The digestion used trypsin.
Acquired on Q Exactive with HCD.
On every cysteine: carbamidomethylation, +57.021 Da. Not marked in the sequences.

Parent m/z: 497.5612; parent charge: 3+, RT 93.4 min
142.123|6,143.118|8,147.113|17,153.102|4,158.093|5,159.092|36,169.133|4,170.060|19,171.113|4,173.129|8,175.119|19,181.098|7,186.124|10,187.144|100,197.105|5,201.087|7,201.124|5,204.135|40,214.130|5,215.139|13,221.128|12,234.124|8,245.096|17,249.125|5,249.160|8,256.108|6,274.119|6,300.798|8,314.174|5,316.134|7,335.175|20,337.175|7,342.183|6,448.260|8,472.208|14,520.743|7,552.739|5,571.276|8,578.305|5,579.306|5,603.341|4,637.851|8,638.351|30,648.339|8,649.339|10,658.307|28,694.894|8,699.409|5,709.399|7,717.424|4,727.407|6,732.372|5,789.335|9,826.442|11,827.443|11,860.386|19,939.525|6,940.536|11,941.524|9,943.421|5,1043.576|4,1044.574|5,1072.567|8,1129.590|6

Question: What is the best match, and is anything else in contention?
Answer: {"WSLPM(+15.99)AMSVCHR": "almost certain, 99%"}

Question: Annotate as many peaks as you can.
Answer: 158.093 y1-NH3; 159.092 imm. W; 175.119 y1; 256.108 b2-H2O; 274.119 b2; 316.134 int. PM(+15.99)A; 472.208 y3; 520.743 y9-CH4SO++; 552.739 y9++; 571.276 y4; 658.307 y5; 860.386 y7; 943.421 y8-CH4SO
Looks chimeric with: TLGRPTTLAEIMGK (3+, m/z 496.61): 147.113 y1; 204.135 y2; 215.139 b2; 335.175 y3; 448.260 y4; 648.339 y6; 727.407 b7